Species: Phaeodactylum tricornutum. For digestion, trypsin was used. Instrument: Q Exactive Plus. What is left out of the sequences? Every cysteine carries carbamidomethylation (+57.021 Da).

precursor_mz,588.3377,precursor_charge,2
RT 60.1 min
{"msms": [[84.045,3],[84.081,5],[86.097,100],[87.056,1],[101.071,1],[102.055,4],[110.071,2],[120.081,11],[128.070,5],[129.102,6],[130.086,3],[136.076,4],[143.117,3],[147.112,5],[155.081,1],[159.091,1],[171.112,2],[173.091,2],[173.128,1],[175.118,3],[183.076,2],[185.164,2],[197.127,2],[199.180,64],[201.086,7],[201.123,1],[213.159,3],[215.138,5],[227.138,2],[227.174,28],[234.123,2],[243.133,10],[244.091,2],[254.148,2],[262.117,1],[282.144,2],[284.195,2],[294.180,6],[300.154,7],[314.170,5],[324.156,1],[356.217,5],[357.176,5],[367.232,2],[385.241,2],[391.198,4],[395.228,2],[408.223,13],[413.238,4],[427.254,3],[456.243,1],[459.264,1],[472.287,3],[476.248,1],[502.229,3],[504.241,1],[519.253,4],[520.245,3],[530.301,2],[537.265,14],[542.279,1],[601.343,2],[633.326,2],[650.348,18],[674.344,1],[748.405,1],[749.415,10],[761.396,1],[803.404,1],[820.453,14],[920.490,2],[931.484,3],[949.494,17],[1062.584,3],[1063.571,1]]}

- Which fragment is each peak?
  147.112 → y1
395.228 → y3
749.415 → y7
820.453 → y8
949.494 → y9
1062.584 → y10
227.174 → b2
356.217 → b3
427.254 → b4
129.102 → y1-H2O
130.086 → y1-NH3
931.484 → y9-H2O
199.180 → a2
143.117 → internal-LG-CO
171.112 → internal-LG
173.091 → internal-EA-CO
183.076 → internal-EA-H2O
201.086 → internal-EA
215.138 → internal-LE-CO
243.133 → internal-LE
314.170 → internal-LEA
84.045 → immonium E-H2O
84.081 → immonium K-NH3
86.097 → immonium L/I
102.055 → immonium E
120.081 → immonium F

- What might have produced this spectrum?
  LLEAPLGSFTK - 98%

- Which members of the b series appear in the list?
  b2, b3 and b4.

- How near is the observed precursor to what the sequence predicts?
  The calculated m/z equals 588.3372; accordingly, the error equals +0.9 ppm.

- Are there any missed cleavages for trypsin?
  No, none.